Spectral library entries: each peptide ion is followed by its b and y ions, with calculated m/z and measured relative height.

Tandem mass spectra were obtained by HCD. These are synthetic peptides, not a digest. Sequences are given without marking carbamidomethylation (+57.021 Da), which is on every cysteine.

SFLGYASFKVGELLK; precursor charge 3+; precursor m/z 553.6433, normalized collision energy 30
147.113 10 y1
235.108 42 b2
260.197 6 y2
348.192 3 b3
373.281 3 y3
405.213 2 b4
510.808 7 y9^2+
546.327 14 y10^2+
559.345 8 y5
627.858 13 y11^2+
656.369 83 y12^2+
658.413 10 y6
712.911 100 y13^2+
786.508 8 y7
933.577 7 y8
1020.609 13 y9
1091.646 9 y10
1311.731 1 y12

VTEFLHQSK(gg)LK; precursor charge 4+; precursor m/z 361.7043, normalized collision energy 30
147.113 62 y1
197.127 26 y4^3+
201.123 23 b2
260.197 31 y2
427.746 100 y6^2+
433.235 5 b10^3+
484.288 28 y7^2+
502.335 14 y3
557.822 30 y8^2+
589.367 50 y4
622.343 17 y9^2+
717.425 57 y5
854.484 41 y6
967.568 6 y7

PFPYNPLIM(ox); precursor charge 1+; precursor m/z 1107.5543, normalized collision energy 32
166.053 6 y1
245.128 21 b2
279.137 29 y2
342.181 8 b3
392.221 4 y3
489.274 100 y4
505.245 13 b4
603.317 10 y5
619.287 29 b5
716.340 8 b6
829.424 16 b7
863.433 16 y7
942.508 12 b8
1010.502 3 y8